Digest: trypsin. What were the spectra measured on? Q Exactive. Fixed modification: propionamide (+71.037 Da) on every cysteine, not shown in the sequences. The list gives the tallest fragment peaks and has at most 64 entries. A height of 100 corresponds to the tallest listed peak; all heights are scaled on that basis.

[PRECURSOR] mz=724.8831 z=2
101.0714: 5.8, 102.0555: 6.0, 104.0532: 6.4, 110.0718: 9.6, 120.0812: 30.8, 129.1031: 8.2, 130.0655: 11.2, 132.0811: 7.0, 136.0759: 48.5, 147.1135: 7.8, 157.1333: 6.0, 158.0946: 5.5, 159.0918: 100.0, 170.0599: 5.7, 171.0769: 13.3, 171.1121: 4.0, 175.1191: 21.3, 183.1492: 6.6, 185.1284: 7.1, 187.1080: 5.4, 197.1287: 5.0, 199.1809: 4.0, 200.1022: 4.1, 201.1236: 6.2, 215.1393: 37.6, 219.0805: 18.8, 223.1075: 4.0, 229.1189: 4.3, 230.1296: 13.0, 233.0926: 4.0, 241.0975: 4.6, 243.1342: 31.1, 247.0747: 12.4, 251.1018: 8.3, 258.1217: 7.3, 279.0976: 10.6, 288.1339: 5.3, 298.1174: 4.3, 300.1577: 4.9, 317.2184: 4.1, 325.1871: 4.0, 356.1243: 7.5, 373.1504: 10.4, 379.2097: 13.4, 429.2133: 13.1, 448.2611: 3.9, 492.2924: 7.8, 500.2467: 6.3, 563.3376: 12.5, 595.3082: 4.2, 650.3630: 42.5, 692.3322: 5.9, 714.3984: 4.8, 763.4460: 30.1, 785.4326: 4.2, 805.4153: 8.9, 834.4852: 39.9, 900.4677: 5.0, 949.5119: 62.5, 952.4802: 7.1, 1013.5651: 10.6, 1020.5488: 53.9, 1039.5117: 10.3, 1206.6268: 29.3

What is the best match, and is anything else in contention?
LEWADALSALGFR (prob. 99%)

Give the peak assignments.
imm(W) (159.0918), y9+ (949.5119), y10+ (1020.5488), y6+ (650.3630), y8+ (834.4852), a2+ (215.1393), b2+ (243.1342), imm(F) (120.0812), y7+ (763.4460), y11+ (1206.6268), y1+ (175.1191), y3+ (379.2097), b3+ (429.2133), WA-CO internal (230.1296), WAD internal (373.1504), y4+ (492.2924), WA internal (258.1217), AL internal (185.1284), b4+ (500.2467), LS internal (201.1236), AL-CO internal (157.1333), imm(E) (102.0555), y1-NH3+ (158.0946), DAL internal (300.1577), y11-NH3++ (595.3082), LG internal (171.1121)

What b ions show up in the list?
b2, b3 and b4.

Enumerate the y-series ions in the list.
y1, y3, y4, y6, y7, y8, y9, y10 and y11.

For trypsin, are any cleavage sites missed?
Zero.